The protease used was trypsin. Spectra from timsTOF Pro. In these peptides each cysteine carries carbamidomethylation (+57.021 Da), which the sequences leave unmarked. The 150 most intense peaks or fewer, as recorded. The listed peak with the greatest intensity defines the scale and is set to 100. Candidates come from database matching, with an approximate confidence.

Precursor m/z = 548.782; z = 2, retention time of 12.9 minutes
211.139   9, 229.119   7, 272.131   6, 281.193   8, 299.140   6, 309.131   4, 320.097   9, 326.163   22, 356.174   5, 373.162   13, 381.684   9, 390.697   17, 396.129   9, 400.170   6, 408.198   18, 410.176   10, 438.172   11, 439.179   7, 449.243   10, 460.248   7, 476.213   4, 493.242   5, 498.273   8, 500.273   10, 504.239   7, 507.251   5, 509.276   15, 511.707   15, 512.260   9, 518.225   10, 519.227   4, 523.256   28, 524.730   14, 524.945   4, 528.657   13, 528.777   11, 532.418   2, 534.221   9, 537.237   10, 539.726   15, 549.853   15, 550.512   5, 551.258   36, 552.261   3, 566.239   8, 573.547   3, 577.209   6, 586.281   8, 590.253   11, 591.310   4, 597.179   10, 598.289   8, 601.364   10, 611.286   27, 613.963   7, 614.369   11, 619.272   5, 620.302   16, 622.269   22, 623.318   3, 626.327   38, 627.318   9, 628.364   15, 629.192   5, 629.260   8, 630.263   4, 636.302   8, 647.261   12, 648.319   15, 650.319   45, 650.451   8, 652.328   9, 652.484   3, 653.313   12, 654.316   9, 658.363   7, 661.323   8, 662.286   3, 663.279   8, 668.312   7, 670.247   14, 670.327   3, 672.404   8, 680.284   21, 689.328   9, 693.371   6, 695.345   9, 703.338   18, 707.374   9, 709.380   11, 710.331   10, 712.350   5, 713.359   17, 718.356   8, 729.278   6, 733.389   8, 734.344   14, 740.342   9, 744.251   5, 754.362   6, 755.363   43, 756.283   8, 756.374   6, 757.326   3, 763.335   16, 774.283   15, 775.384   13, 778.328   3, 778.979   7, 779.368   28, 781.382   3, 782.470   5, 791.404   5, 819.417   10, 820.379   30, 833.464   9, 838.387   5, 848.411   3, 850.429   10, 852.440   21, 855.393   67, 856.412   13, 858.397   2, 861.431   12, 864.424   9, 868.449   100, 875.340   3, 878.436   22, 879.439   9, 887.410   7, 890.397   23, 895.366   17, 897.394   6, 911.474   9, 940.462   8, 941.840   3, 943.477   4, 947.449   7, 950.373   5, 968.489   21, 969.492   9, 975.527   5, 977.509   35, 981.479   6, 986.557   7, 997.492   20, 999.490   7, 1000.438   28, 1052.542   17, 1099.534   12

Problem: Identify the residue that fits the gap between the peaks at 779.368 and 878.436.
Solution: The match is valine (V): gap 99.068, residue mass 99.068.

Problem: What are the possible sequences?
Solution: VELENGHVVT - confident

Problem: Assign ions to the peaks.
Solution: y6+ = 626.33, y7+ = 755.36, y8+ = 868.45, y9+ = 997.49, b2+ = 229.12, b7+ = 779.37, b8+ = 878.44, b9+ = 977.51, y8-H2O+ = 850.43, b8+ isotope = 879.44

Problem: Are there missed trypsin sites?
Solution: Missed sites: 0.

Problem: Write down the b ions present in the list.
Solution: b2, b7, b8 and b9.

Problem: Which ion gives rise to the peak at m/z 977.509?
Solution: The signal at m/z 977.509 is annotated b9+: the first 9 residues (VELENGHVV), charge 1+.